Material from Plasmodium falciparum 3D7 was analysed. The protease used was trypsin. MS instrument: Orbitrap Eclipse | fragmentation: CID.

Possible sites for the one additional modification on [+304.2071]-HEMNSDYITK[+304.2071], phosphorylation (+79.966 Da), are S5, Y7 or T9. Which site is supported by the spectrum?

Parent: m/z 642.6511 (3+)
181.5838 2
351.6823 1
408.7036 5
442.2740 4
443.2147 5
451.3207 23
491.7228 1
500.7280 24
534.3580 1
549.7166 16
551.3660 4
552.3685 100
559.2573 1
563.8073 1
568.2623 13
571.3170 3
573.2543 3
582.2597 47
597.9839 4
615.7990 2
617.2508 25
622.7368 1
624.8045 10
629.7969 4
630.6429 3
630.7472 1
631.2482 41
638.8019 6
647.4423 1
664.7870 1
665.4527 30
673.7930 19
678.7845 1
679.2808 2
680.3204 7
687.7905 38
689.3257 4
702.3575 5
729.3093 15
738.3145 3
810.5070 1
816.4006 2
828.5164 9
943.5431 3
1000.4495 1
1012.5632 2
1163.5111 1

Ion(s) b6++ at 549.7166, y4 at 828.5164 and y5 at 943.5431: match for S5, no match for Y7. The ions y2 at 552.3685, b7++ at 631.2482 and b8++ at 687.7905 fit S5 and not T9. The residue carrying it is S5: [+304.2071]-HEMNS[+79.9663]DYITK[+304.2071].

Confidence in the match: very strong
Assigned peaks: y2 (552.3685) | b7-H3PO4++ (582.2597) | b7++ (631.2482) | b8++ (687.7905) | y3 (665.4527) | b6-H3PO4++ (500.7280) | y1 (451.3207) | b6++ (549.7166) | b9-H2O++ (729.3093) | y4 (828.5164) | b8-H3PO4++ (638.8019) | b5-H3PO4++ (443.2147) | b3 (702.3575) | b4++ (408.7036) | b1 (442.2740) | b9-H3PO4++ (689.3257) | b2 (571.3170) | b9++ (738.3145) | y5 (943.5431) | b8-NH3++ (679.2808) | b4 (816.4006) | y6-H3PO4 (1012.5632) | b8-H2O++ (678.7845) | b7-NH3++ (622.7368) | y7-H3PO4++ (563.8073) | y2-H2O (534.3580) | b7-H3PO4 (1163.5111) | y3-H2O (647.4423) | b3++ (351.6823) | b6-H3PO4 (1000.4495) | y4-H2O (810.5070)